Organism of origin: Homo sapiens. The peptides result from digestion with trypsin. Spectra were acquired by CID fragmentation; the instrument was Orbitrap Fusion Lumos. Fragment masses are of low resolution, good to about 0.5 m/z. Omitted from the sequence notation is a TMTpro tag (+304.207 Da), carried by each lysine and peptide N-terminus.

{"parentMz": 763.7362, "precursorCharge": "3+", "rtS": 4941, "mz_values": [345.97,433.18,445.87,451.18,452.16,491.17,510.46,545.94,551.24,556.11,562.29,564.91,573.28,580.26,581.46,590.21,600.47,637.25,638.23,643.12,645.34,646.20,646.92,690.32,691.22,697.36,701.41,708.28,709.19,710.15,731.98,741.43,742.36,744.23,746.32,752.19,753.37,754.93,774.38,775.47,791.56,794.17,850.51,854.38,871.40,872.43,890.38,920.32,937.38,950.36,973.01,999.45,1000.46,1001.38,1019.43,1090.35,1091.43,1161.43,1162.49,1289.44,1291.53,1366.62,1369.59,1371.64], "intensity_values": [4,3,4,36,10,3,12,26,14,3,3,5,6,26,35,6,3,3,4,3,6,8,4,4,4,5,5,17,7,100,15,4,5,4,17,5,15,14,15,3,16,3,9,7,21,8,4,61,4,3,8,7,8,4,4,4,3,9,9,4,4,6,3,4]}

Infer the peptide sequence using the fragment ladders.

The precursor m/z of 763.7362 at charge 3+ translates to a neutral mass of 2288.187 Da.

y-ion ladder, read starting at the C-terminus, from H2O plus a proton (19.018):
y1 451.18: +432.16 = K(+304.21)
y2 580.26: +129.08 = E
y3 708.28: +128.02 = Q
y4 871.40: +163.12 = Y
y5 1000.46: +129.06 = E
From the final y ion to the whole peptide (MH+): 1288.73 = a gap, not read here

The b ladder begins at 1.007 (a proton) and is read from the N-terminus:
b2 551.24: +550.23 = possibly D + M, or F + V, or M(+15.99) + V, after taking off the terminal +304.21 (order not shown)
b ion 890.38: +339.14 = a gap, not read here
b ion 1019.43: +129.05 = E
b ion 1090.35: +70.92 = A
b ion 1161.43: +71.08 = A
b ion 1289.44: +128.01 = Q

Putting the steps together: [gap 550.23][gap 339.14]EAAQEYQEK. This is not a full sequence.

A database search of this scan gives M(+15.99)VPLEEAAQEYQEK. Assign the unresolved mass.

The gap of 550.23 is (+304.21)-M(+15.99)V, calculated 550.311.
The gap of 339.14 is PLE, calculated 339.179.
The peptide's calculated mass is 2288.186 Da.

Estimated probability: 99%
Ion assignments: y1-H2O = 433.18, y1 = 451.18, b7²⁺ = 545.94, b2 = 551.24, y2-H2O = 562.29, y2 = 580.26, b8²⁺ = 581.46, y7²⁺ = 600.47, b9²⁺ = 645.34, y3-H2O = 690.32, y3 = 708.28, y3+i = 709.19, b10²⁺ = 710.15, b11²⁺ = 791.56, y4-NH3 = 854.38, y4 = 871.40, b5 = 890.38, b13²⁺ = 920.32, y5 = 1000.46, b6 = 1019.43, b7 = 1090.35, b7+i = 1091.43, b8 = 1161.43, b9 = 1289.44